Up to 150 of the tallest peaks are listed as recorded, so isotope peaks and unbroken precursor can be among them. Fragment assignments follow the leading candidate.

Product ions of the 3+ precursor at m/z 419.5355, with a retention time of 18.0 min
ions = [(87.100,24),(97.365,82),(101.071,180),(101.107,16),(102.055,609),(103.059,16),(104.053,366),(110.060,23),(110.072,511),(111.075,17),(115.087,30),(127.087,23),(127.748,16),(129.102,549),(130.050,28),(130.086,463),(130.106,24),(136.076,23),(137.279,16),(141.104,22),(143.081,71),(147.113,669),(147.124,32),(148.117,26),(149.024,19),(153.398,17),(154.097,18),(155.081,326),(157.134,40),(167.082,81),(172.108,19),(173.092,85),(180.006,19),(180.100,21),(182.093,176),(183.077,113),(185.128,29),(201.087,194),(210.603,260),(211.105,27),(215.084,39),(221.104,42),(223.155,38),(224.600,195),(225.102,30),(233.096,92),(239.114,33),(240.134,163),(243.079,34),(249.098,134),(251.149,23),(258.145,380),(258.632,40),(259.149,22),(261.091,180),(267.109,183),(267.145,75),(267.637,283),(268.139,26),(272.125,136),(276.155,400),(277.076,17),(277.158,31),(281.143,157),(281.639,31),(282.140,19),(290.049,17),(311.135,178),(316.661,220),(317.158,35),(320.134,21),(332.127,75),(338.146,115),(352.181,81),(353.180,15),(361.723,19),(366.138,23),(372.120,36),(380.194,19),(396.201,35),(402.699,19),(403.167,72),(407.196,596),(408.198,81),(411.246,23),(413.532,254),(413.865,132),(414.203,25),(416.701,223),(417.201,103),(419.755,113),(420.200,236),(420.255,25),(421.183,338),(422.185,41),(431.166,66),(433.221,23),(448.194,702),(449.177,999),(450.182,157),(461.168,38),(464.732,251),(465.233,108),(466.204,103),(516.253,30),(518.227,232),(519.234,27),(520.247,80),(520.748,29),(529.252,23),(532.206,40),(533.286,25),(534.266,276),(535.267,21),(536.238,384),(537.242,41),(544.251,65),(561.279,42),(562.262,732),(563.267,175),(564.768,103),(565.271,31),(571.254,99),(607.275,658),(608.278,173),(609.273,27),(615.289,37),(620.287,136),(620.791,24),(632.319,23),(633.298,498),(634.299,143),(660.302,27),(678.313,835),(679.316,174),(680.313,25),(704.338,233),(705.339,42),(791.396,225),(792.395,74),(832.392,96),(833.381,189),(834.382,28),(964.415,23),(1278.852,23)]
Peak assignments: y1 +K at 147.113, y2 +E at 276.155, y3 +M at 407.196, y4 +E at 536.238, y5 +A at 607.275, y6 +A at 678.313, y7 +I at 791.396, y7 2+ at 396.201, y8 2+ +H at 464.732, y9 2+ +E at 529.252, y10 2+ +A at 564.768, b4 at 466.204, y1-H2O at 129.102, y1-NH3 at 130.086, y2-H2O at 258.145, y4-H2O at 518.227, y6-H2O at 660.302, y9-H2O 2+ at 520.247, b2-H2O at 182.093, b2-NH3 at 183.077, b3-H2O at 311.135, b4-H2O at 448.194, b4-NH3 at 449.177, b4-H2O 2+ at 224.600, b5-H2O at 561.279, b5-NH3 at 562.262, b5-H2O 2+ at 281.143, b6-H2O at 632.319, b6-NH3 at 633.298, b6-H2O 2+ at 316.661, b7-NH3 at 704.338, b7-H2O 2+ at 352.181, b8-H2O at 832.392, b8-NH3 at 833.381, b8-H2O 2+ at 416.701, b9-NH3 at 964.415, a1 at 101.071, a2 at 172.108, precursor-H2O 3+ at 413.532, int. AA-CO at 115.087, int. AA at 143.081, int. IA-CO at 157.134, int. AE-CO at 173.092, int. IA at 185.128, int. AE at 201.087, int. HI-CO at 223.155, int. EM-CO at 233.096, int. EH-CO at 239.114, int. EM-H2O at 243.079, int. EH-H2O at 249.098, int. HI at 251.149, int. EM at 261.091, int. EH at 267.109, int. AAE at 272.125, int. AEH-H2O at 320.134, int. AEM at 332.127, int. AEH at 338.146, int. EHI at 380.194, int. AAEM at 403.167, int. AEME at 461.168, imm K at 101.107, imm E at 102.055, imm M at 104.053, imm H at 110.072, imm E 13C at 103.059, imm H 13C at 111.075, y1-H2O 13C at 130.106, y1 13C at 148.117, b4-H2O 2+ 13C at 225.102, y2-H2O 13C at 259.149, y2 13C at 277.158, y3 13C at 408.198, precursor-H2O 3+ 13C at 413.865, precursor-H2O 3+ 13C2 at 414.203, b8-H2O 2+ 13C at 417.201, b4-NH3 13C at 450.182, y8 2+ 13C at 465.233, y4-H2O 13C at 519.234, y9-H2O 2+ 13C at 520.748, y4 13C at 537.242, b5-NH3 13C at 563.267, y10 2+ 13C at 565.271, y5 13C at 608.278, b6-NH3 13C at 634.299, y6 13C at 679.316, b7-NH3 13C at 705.339, y7 13C at 792.395, b8-NH3 13C at 834.382
Likeliest peptide: QAEHIAAEMEK (high)
Mods: none
Formula: C52H85N15O19S
Theoretical neutral mass: 1255.5867 Da
Mass error: -1.6 ppm
Intensity explained: 82%
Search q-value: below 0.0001
Protein's organism: Paracoccus denitrificans
Precursor neutral mass: 1255.585 Da

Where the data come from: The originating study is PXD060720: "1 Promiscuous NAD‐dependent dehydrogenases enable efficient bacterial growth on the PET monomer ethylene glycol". The sample was obtained from Paracoccus denitrificans SD1. Sample details: material: cells. Cleaved with trypsin. Which instrument and fragmentation? Orbitrap Exploris 480 and HCD.